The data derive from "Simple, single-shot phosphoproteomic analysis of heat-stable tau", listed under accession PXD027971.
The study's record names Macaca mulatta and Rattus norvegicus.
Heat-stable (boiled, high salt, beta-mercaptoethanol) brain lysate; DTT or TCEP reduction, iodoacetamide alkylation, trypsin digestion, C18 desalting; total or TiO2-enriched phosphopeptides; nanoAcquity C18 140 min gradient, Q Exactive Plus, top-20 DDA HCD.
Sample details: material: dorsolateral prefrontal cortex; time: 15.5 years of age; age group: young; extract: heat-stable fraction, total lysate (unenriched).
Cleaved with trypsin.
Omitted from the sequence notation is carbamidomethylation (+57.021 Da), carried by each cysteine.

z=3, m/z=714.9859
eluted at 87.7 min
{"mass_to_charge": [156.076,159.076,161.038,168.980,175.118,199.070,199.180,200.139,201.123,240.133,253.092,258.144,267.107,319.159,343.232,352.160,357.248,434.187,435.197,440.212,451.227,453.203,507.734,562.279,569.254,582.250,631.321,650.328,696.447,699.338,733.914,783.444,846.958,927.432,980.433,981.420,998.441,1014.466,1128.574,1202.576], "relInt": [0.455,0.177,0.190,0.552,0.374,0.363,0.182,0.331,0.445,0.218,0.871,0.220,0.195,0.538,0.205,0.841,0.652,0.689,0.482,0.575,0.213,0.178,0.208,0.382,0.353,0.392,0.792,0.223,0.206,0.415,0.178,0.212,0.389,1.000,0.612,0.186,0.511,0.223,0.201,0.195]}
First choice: ESVHESIDTMSPMHKN[+0.9840]GDK [very strong]
PTMs: deamidation on N16
Chemical formula: C87H139N25O34S2
Theoretical neutral mass: 2141.9358 Da
Precursor mass error: +0.0 ppm
Share of listed intensity explained: 38%
Backbone bonds with an ion: 9 of 18
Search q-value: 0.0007
Measured neutral mass: 2141.936 Da
Residues whose order the peaks leave open: E1-H4, S6-T9, P12-M13, G17-K19
Fragment annotation:
b2-H2O 199.070
y3 319.159
y4 434.187
b4-H2O 435.197
b4 453.203
y9(2+) 507.734
y5 562.279
b5 582.250
y6 699.338
y8 927.432
b9-H2O 980.433
b9 998.441
y9 1014.466